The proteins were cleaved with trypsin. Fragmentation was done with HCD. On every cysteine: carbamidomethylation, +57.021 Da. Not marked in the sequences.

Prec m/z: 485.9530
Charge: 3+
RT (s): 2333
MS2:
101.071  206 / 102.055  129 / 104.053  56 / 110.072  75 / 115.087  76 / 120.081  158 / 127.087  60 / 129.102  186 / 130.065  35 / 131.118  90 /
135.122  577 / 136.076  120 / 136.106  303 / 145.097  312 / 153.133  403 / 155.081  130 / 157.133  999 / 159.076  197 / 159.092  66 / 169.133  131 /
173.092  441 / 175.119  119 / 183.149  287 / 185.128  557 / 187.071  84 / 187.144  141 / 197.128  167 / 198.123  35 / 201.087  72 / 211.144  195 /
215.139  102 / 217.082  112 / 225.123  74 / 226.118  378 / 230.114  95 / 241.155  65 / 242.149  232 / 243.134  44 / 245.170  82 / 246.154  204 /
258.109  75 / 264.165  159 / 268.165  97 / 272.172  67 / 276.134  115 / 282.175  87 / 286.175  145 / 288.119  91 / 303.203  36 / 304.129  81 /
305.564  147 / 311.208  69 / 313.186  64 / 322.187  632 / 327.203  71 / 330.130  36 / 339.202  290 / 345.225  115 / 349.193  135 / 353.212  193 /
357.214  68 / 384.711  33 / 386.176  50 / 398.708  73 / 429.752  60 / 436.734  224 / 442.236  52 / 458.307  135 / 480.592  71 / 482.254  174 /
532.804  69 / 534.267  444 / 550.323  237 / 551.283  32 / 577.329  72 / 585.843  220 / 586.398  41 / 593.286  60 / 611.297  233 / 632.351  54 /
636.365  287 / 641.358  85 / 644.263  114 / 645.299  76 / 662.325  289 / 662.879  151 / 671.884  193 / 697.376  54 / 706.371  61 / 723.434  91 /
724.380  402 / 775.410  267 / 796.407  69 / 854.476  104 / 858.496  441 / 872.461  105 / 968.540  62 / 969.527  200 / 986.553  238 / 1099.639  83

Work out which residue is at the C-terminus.
That is lysine (K).

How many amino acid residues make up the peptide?
13 residues in total.

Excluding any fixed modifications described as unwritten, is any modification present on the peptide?
Modified: yes (a heavy SILAC label on K7 and a heavy SILAC label on K13).

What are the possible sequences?
LATALQK(+6)LEEAEK(+6)
Posterior probability: 99%

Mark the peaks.
a2: 157.133
y1-H2O: 135.122
b2: 185.128
y7: 858.496
y1: 153.133
y6: 724.380
y1-NH3: 136.106
b4-H2O: 339.202
y11 2+: 636.365
y8: 986.553
y9 2+: 550.323
y5: 611.297
y10 2+: 585.843
Q immonium: 101.071
y8-NH3: 969.527
y3: 353.212
y12 2+: 671.884
y4: 482.254
y2-H2O: 264.165
y12-H2O 2+: 662.879
b3: 286.175
E immonium: 102.055
b3-H2O: 268.165
y2: 282.175
y9: 1099.639
y10-NH3 2+: 577.329
b4: 357.214
internal ALQ: 313.186
y8-H2O: 968.540
y6-H2O: 706.371
y5-H2O: 593.286
y7 2+: 429.752
internal EEA: 330.130